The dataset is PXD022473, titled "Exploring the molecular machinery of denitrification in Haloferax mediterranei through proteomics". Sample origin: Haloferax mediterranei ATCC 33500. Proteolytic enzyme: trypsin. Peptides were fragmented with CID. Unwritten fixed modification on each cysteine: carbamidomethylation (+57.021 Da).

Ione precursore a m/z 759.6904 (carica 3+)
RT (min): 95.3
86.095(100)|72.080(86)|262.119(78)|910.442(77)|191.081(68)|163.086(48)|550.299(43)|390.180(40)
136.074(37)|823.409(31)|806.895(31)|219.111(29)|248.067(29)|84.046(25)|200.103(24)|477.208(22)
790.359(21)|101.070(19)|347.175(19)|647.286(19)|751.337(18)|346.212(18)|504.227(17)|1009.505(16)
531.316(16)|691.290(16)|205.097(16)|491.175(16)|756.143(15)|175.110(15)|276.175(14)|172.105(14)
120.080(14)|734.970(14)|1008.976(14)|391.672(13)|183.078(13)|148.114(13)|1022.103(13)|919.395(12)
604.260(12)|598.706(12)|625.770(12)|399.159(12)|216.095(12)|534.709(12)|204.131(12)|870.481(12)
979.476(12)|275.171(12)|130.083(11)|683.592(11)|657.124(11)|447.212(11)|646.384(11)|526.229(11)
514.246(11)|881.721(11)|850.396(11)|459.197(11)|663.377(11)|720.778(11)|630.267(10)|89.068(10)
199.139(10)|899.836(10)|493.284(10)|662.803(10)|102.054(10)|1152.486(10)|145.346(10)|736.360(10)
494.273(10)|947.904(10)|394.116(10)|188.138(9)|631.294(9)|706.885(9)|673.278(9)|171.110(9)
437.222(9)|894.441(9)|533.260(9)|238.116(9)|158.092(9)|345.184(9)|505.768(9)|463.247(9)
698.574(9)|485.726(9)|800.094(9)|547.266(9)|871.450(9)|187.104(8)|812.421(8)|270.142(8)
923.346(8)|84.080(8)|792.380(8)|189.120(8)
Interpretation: [Carbamyl]-FAQSTSPDYDLVSCIGFAQK
Assignment confidence: 0.90
Alternatives: none
Modified residues: carbamylation on the N-terminus
Elemental formula: C100H149N25O34S
Theoretical neutral mass: 2276.0419 Da
Matched intensity: 55%
Protein: ABC transporter (HFX_1477, I3R4M5)
Protein's organism: Haloferax mediterranei
Neutral mass: 2276.049 Da
Residues whose order the peaks leave open: P7-L11, Q19-K20
Peak labels: 72.08: Imm-V, 84.05: Imm-Q-NH3, 84.08: Imm-K-NH3, 86.10: Imm-L/I, 101.07: Imm-Q, 120.08: Imm-F, 136.07: Imm-Y, 163.09: a1, 191.08: b1, 200.10: internal AQ, 205.10: internal GF, 216.10: internal QS, 219.11: internal FA, 262.12: b2, 275.17: y2, 346.21: y3, 390.18: b3, 447.21: y8-NH3 2+, 459.20: b4-H2O, 477.21: b4, 491.18: internal PDYD, 493.28: y4, 550.30: y5, 604.26: internal PDYDL, 647.29: b6-H2O, 663.38: y6, 806.90: y14 2+, 823.41: y7, 850.40: y15 2+, 910.44: y8, 1009.51: y9